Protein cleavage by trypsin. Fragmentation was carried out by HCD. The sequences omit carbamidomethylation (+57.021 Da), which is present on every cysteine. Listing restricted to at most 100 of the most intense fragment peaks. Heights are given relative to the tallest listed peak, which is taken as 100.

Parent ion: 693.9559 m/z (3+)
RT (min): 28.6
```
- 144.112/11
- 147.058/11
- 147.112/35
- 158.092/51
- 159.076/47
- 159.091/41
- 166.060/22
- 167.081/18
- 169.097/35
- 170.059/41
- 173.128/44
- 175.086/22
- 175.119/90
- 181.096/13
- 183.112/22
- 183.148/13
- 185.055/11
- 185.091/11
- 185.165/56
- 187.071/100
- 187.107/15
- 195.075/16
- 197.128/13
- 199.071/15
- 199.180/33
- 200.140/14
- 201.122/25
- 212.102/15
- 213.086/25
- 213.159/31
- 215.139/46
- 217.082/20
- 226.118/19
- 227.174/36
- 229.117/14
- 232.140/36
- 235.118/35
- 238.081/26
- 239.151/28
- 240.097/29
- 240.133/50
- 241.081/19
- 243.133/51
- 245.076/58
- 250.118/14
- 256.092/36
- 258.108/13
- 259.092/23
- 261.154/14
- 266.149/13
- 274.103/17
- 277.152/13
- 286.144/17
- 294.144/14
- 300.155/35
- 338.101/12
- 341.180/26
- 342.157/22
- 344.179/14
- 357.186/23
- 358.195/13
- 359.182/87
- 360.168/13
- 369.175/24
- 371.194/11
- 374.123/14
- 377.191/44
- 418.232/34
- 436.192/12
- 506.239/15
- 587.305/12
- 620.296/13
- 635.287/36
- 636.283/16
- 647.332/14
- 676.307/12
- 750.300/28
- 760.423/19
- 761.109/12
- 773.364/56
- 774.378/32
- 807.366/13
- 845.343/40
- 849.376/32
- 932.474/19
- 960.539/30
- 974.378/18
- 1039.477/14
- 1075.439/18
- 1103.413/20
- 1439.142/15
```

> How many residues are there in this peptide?
15 residues.

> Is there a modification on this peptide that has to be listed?
Yes. What should be reported: oxidation on W14.

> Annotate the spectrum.
175.119 y1 +R, 377.191 y2 +W[Oxidation], 506.239 y3 +E, 635.287 y4 +E, 750.300 y5 +D, 849.376 y6 +V, 845.343 b6, 974.378 b7 +E, 1103.413 b8 +E, 158.092 y1-NH3, 359.182 y2-H2O, 360.168 y2-NH3, 1075.439 a8, 159.091 Imm-W

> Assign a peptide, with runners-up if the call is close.
WEREEDEEQVDEEW[Oxidation]R, 0.90

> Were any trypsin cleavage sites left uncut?
1 missed, following R3.

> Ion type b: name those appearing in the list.
b6, b7 and b8.